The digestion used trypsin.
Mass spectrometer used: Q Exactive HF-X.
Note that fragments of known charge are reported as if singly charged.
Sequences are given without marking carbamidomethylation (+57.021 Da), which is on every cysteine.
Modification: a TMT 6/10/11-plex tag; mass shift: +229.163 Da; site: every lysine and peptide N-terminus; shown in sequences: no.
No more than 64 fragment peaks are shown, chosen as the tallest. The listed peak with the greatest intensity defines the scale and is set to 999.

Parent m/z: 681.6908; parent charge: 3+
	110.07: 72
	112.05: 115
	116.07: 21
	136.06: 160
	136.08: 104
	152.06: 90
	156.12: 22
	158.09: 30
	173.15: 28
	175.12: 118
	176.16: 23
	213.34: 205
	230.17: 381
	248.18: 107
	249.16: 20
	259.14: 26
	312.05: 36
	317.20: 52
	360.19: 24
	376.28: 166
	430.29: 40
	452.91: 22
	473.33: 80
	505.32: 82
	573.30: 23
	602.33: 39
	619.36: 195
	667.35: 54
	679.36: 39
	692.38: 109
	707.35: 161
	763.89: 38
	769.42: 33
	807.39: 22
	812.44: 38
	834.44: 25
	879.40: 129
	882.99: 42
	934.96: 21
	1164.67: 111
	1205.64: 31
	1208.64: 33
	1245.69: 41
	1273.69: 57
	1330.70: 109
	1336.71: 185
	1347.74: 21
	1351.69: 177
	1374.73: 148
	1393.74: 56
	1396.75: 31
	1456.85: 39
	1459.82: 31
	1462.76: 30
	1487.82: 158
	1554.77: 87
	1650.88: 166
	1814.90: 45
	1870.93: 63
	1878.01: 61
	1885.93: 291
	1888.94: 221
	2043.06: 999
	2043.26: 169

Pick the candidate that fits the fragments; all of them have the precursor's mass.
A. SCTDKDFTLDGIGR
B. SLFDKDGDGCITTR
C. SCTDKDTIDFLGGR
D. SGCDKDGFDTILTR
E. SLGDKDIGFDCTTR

B; SLFDKDGDGCITTR. b and y ions matched to peaks: 6 for A, 11 for B, 3 for C, 3 for D and 6 for E.

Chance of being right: 99%
Matched peaks:
* 158.09 = y1-NH3
* 175.12 = y1
* 230.17 = whole tag
* 259.14 = y2-NH3
* 317.20 = b1
* 360.19 = y3-NH3
* 430.29 = b2
* 692.38 = b4
* 707.35 = y6
* 807.39 = y12++
* 879.40 = y8
* 1164.67 = b6
* 1336.71 = b8
* 1351.69 = y10
* 1393.74 = b9
* 2043.06 = parent